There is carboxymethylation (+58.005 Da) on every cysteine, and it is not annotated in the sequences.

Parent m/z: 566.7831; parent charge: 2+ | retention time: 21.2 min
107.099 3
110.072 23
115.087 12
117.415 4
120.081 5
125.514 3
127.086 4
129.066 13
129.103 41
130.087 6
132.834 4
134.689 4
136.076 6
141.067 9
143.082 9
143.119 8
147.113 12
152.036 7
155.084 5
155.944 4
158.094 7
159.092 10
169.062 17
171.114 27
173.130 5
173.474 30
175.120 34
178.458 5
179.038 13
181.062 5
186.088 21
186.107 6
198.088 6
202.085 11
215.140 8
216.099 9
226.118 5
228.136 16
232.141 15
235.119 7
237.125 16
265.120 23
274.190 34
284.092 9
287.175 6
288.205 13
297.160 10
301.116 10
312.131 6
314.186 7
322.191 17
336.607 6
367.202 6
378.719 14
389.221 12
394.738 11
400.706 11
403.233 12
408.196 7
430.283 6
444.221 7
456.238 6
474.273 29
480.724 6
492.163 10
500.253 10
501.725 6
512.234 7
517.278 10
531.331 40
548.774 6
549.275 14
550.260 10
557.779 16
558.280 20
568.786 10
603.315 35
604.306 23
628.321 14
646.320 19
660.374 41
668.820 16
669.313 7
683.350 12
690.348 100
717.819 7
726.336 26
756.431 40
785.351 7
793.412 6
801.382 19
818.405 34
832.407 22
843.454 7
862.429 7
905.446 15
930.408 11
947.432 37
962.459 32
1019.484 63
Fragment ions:
y1+ 175.120
y2+ 274.190
y3+ 403.233
y4+ 474.273
y5+ 603.315
y6+ 690.348
y7+ 818.405
y8+ 905.446
y9+ 962.459
y10+ 1019.484
b2+ 171.114
b3+ 228.136
y1-NH3+ 158.094
y7-NH3+ 801.382
y7-H2O++ 400.706
y8-H2O++ 444.221
b4-H2O+ 297.160
a2+ 143.119
precursor-H2O++ 557.779
precursor-NH3++ 558.280
internal-GGS 202.085
Best hit: LGGSQSEAEVR [0.99]
Calculated monoisotopic mass: 1131.5520 Da | Intensity explained: 36% | Backbone bonds with an ion: 10 of 10 | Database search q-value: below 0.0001 | Source protein: Epithelial-stromal interaction protein 1 (Epsti1, Q8VDI1) | Residues: 107-117 | Order not fixed by the main ion series: none

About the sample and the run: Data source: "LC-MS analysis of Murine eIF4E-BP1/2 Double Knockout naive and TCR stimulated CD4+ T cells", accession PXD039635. Derived from Mus musculus. Conditions of this sample: material: CD4+ T cells. The protease used was trypsin. Tandem mass spectra were obtained on Orbitrap Fusion.